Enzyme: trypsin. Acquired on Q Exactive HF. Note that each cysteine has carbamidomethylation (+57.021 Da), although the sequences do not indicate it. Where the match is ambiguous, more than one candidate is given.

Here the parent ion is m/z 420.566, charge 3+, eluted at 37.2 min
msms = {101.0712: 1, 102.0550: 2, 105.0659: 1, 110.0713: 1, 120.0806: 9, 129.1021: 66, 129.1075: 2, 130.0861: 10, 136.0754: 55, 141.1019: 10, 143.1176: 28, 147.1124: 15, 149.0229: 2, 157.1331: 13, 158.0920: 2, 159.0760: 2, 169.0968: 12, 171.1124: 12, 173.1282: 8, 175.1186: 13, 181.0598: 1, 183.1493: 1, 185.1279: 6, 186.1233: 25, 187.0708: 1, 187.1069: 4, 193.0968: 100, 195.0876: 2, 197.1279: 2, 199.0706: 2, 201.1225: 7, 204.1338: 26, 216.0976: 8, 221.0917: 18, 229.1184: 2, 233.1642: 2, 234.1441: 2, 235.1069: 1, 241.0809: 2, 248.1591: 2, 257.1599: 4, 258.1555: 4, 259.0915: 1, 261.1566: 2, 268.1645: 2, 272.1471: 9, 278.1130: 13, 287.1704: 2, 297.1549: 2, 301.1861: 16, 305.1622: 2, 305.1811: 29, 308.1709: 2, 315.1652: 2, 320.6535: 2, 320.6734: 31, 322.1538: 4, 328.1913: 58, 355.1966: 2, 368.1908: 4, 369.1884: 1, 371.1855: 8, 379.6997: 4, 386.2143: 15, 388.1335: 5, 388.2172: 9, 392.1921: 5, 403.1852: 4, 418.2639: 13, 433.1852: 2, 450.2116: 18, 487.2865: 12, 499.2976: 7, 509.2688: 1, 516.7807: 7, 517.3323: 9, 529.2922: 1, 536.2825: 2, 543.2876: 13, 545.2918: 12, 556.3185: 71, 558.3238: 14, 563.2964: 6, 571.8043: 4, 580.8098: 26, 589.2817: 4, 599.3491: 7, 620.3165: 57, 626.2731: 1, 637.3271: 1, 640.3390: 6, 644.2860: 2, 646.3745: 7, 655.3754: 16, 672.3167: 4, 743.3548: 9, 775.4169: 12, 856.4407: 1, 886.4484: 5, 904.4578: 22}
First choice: VAGKEEEVITGK
Posterior probability: 0.99
Other contenders: nothing close
Modified residues: none | Molecular formula: C54H94N14O20 | Theoretical neutral mass: 1258.6769 Da | Cleavages seen: 11 of 11 | Neutral mass: 1258.676 Da
Peak annotations: 102.0550 = immonium E; 129.1021 = y1-H2O; 130.0861 = y1-NH3; 143.1176 = a2; 147.1124 = y1; 171.1124 = b2; 186.1233 = y2-H2O; 187.1069 = y2-NH3; 201.1225 = y4-NH3++; 204.1338 = y2; 257.1599 = int AGK; 287.1704 = y3-H2O; 297.1549 = int GKE-H2O; 305.1811 = y3; 315.1652 = int GKE; 379.6997 = y7-NH3++; 388.1335 = int EEE; 418.2639 = y4; 516.7807 = y9++; 517.3323 = y5; 536.2825 = y10-H2O++; 545.2918 = y10++; 571.8043 = y11-H2O++; 580.8098 = y11++; 646.3745 = y6; 743.3548 = b7; 775.4169 = y7; 886.4484 = y8-H2O; 904.4578 = y8